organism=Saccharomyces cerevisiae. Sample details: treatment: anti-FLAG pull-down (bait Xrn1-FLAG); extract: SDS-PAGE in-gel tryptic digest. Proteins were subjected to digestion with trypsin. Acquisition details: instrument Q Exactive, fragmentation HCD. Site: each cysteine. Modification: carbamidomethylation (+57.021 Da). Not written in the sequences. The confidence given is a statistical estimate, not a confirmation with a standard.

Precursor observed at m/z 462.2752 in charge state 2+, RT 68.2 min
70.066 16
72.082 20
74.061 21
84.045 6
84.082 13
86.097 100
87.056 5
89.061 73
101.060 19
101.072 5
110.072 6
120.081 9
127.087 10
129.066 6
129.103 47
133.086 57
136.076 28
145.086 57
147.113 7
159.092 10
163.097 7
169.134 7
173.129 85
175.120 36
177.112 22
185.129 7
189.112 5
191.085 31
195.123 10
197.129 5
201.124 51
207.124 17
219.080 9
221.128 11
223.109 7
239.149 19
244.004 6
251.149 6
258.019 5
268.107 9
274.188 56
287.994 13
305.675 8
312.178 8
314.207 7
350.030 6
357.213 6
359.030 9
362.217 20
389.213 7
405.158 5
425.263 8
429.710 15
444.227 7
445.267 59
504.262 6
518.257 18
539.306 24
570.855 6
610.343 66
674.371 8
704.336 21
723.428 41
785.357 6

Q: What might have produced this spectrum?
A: SLIANIHR 99%

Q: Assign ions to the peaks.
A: 175.120 -> y1, 312.178 -> y2, 425.263 -> y3, 539.306 -> y4, 610.343 -> y5, 305.675 -> y5(2+), 723.428 -> y6, 362.217 -> y6(2+), 201.124 -> b2, 314.207 -> b3, 173.129 -> a2, 86.097 -> imm. L/I, 87.056 -> imm. N, 110.072 -> imm. H

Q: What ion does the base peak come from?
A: The peak at m/z 86.097 is imm. L/I: the immonium ion of leucine or isoleucine.